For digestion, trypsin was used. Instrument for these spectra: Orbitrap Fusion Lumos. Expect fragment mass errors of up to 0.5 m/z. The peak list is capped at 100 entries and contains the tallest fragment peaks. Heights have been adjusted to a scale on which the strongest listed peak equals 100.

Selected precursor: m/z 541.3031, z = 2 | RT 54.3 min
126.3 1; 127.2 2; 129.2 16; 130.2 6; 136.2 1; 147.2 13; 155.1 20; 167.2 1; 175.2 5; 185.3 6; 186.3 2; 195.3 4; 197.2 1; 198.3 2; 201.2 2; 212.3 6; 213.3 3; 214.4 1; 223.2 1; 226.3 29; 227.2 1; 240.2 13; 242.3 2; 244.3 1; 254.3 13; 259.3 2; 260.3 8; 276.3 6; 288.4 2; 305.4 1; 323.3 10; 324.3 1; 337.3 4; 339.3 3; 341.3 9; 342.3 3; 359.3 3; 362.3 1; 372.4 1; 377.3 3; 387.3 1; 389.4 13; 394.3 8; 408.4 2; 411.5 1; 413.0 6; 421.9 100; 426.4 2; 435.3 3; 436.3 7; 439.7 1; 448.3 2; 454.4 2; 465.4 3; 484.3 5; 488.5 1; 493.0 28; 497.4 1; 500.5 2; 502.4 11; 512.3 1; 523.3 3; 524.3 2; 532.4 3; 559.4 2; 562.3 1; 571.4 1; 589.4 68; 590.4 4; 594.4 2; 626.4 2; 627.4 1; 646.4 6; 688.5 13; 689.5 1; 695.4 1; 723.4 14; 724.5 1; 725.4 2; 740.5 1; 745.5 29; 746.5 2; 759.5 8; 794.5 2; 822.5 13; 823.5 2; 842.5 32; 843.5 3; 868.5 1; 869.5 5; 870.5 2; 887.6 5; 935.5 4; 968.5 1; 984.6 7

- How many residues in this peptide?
  Number of residues: 10.

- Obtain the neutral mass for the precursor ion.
  First m/z − 1.00728, then × 2: 1080.592 Da.

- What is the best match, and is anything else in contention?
  [-17.0265]-QQPGVSIITR (prob. 0.99)

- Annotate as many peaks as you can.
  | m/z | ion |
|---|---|
| 175.2 | y1 |
| 212.3 | a2 |
| 240.2 | b2 |
| 276.3 | y2 |
| 337.3 | b3 |
| 377.3 | b4-NH3 |
| 389.4 | y3 |
| 394.3 | b4 |
| 421.9 | y8++ |
| 465.4 | a5 |
| 484.3 | y4-H2O |
| 502.4 | y4 |
| 532.4 | prec-H2O++ |
| 589.4 | y5 |
| 590.4 | y5 M+1 |
| 688.5 | y6 |
| 689.5 | y6 M+1 |
| 745.5 | y7 |
| 746.5 | y7 M+1 |
| 842.5 | y8 |
| 843.5 | y8 M+1 |

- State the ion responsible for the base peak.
  That peak, m/z 421.9, is y8++: the last 8 residues (PGVSIITR), charge 2+.

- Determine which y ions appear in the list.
  y1, y2, y3, y4, y5, y6, y7 and y8.